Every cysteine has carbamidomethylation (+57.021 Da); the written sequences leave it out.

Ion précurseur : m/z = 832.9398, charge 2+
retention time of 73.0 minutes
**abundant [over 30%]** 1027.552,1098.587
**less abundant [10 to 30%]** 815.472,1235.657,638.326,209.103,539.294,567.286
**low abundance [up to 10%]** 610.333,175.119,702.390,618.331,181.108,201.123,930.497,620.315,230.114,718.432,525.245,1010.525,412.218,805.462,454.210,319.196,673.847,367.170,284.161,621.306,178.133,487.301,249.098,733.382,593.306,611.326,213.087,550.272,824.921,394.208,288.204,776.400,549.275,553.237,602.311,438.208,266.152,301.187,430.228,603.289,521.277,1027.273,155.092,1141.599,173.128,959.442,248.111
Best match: LSTQHAPDISQAQIR [99%]
Mods: none; Theoretical neutral mass: 1663.8642 Da; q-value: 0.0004; Observed mass: 1663.865 Da
Ion assignments: y1 (175.12), y2 (288.20), y4 (487.30), y6 (702.39), y7 (815.47), y8 (930.50), y9 (1027.55), y10 (1098.59), y11 (1235.66), y11(2+) (618.33), y14(2+) (776.40), b2 (201.12), b4 (430.23), b5 (567.29), b6 (638.33), y9-NH3 (1010.53), y12-NH3(2+) (673.85), b3-H2O (284.16), b4-H2O (412.22), b5-H2O (549.28), b6-H2O (620.32), b6-NH3 (621.31), a2 (173.13), a5 (539.29), a6 (610.33), int(HA-CO) (181.11), int(HA) (209.10), int(PD) (213.09), int(TQ) (230.11), int(TQH) (367.17), int(TQHA) (438.21)

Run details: Organism(s): Cupriavidus metallidurans CH34. Experimental condition: medium: Tris-buffered mineral salt medium with sodium gluconate. The proteins were cleaved with trypsin. Instrument: Orbitrap Exploris 480; fragmentation: HCD.